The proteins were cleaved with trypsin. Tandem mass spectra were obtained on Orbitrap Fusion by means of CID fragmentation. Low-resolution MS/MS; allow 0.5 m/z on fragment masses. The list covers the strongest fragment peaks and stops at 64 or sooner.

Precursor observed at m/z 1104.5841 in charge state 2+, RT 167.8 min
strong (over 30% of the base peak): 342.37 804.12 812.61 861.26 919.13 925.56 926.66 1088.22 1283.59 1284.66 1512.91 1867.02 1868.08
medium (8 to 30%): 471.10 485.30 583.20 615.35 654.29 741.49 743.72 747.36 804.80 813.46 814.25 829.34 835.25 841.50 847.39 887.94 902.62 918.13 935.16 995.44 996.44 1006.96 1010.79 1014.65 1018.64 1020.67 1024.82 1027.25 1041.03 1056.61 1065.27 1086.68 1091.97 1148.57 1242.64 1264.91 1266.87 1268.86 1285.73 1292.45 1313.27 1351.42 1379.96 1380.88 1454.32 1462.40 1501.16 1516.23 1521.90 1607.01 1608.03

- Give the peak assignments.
  y2 at 342.37, y3 at 471.10, y6 at 829.34, y10 at 1283.59, b4 at 654.29, b5 at 741.49, b6 at 812.61, b7 at 925.56, b10 at 1264.91, b11 at 1379.96, b13 at 1607.01, b15 at 1867.02, b6 iso1 at 813.46, b7 iso1 at 926.66, b11 iso1 at 1380.88, b15 iso1 at 1868.08

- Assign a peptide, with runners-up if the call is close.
  [+229.1629]-LPTISALPLEDNLMEWH - very strong

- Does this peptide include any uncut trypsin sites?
  Missed cleavages: none.